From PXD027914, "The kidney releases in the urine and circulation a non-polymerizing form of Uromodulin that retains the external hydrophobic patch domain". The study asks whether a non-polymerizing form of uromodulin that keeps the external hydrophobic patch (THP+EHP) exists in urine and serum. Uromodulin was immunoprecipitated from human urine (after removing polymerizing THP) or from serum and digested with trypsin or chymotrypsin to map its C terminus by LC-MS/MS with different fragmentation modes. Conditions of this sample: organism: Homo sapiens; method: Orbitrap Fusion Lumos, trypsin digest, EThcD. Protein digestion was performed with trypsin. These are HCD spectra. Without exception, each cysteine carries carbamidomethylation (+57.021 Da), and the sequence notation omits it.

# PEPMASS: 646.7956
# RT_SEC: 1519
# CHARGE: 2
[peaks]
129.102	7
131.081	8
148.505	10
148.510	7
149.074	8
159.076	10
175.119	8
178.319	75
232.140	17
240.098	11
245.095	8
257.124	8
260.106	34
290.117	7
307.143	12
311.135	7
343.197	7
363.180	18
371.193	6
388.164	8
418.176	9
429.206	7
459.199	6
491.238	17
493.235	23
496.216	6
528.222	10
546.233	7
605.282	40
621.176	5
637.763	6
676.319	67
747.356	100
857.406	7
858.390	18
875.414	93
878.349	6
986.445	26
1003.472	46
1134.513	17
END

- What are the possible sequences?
  1. SAMQQAANQMGR (very strong)

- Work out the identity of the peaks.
  m/z 131.081: a2+
m/z 159.076: b2+
m/z 175.119: y1+
m/z 232.140: y2+
m/z 257.124: QQ internal
m/z 260.106: MQ internal
m/z 290.117: b3+
m/z 363.180: y3+
m/z 388.164: MQQ internal
m/z 418.176: b4+
m/z 459.199: AMQQ internal
m/z 491.238: y4+
m/z 528.222: b5-H2O+
m/z 546.233: b5+
m/z 605.282: y5+
m/z 676.319: y6+
m/z 747.356: y7+
m/z 858.390: y8-NH3+
m/z 875.414: y8+
m/z 986.445: y9-NH3+
m/z 1003.472: y9+
m/z 1134.513: y10+

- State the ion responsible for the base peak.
  At m/z 747.356 the ion is y7+, which denotes the last 7 residues (AANQMGR), charge 1+.

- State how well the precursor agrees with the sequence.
  We calculate m/z 646.7953, so the error is +0.4 ppm.

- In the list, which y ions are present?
  y1, y2, y3, y4, y5, y6, y7, y8, y9 and y10.

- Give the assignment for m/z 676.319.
  m/z: 676.319 | Ion: y6+ | Description: the last 6 residues (ANQMGR), charge 1+